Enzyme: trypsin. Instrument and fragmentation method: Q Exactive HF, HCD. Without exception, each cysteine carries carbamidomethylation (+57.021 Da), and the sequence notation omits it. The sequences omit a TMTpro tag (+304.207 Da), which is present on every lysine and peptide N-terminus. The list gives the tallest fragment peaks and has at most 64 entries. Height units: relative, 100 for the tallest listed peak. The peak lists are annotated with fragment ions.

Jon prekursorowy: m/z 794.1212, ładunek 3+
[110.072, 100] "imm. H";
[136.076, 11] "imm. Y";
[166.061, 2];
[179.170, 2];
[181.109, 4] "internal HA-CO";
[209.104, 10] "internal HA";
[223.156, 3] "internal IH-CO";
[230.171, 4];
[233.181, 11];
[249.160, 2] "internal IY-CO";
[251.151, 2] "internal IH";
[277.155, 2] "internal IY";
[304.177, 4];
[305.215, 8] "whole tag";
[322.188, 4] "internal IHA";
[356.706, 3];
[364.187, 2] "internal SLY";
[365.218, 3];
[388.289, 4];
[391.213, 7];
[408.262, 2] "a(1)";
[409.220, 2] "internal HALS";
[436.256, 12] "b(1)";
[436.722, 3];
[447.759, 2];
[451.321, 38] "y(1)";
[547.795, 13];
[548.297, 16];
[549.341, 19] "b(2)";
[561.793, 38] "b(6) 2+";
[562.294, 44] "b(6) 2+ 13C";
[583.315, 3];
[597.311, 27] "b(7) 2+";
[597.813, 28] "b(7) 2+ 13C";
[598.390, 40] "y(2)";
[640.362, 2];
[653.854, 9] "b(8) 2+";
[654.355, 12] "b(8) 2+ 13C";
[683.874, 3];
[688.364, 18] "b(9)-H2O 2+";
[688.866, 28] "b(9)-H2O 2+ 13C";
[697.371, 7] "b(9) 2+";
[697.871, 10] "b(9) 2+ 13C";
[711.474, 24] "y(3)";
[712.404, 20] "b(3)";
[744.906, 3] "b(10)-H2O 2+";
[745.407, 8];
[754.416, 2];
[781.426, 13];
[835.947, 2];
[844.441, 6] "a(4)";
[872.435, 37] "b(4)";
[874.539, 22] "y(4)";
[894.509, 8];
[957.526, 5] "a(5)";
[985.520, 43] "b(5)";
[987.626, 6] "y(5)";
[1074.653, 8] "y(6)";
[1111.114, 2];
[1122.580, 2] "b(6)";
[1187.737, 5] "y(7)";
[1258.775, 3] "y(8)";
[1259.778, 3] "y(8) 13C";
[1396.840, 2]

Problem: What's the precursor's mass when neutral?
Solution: With 1.00728 as the proton mass, (m/z − 1.00728) × 3 = 2379.342 Da.

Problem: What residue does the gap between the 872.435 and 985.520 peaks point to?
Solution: Subtraction gives 113.085, which matches the residue mass of leucine or isoleucine (L/I) (113.084).

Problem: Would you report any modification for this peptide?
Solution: No reportable modification.

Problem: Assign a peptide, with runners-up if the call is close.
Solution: MIYCIHALSLYLFK
Chance of being right: 0.99

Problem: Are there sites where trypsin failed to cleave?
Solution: Zero.

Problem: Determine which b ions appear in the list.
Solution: b1, b2, b3, b4, b5, b6, b7, b8 and b9.